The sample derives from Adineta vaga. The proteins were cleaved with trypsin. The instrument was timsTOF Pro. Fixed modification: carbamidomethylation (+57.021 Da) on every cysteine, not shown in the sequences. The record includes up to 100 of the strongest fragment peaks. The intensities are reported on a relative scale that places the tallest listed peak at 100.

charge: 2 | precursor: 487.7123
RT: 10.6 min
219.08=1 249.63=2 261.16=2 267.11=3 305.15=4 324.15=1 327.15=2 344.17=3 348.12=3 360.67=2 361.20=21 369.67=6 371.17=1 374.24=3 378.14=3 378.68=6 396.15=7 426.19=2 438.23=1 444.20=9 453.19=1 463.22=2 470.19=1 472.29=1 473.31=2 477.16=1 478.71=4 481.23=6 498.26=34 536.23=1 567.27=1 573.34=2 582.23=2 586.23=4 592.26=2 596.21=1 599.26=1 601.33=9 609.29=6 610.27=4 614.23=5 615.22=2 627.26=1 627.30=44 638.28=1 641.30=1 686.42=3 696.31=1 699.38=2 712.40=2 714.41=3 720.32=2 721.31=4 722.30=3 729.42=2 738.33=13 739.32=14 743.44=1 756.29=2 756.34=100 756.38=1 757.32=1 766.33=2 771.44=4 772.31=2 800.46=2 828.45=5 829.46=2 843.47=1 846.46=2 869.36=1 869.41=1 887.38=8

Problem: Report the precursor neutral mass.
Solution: By the relation M = (m/z − 1.00728) × 2, M is 973.410 Da.

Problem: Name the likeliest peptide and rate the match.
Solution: SMEEHWR, firm, 99%

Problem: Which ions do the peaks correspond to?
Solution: y2 = 361.20, y3 = 498.26, y4 = 627.30, y5 = 756.34, y5^2+ = 378.68, y6 = 887.38, y6^2+ = 444.20, b2 = 219.08, b3 = 348.12, b4 = 477.16, b5 = 614.23, y2-17 = 344.17, y3-17 = 481.23, y4-18 = 609.29, y4-17 = 610.27, y4-18^2+ = 305.15, y5-18 = 738.33, y5-17 = 739.32, y5-18^2+ = 369.67, b5-18 = 596.21, a5 = 586.23, precursor-18^2+ = 478.71, internal EH = 267.11, internal HW = 324.15, internal EEH-18 = 378.14, internal EEH = 396.15, internal EEHW = 582.23
Probably mixed in: RTTLELGGK, 2+, precursor 487.79. Ions: y3 = 261.16, y4 = 374.24, b4 = 472.29, b5 = 601.33, b6 = 714.41, b7 = 771.44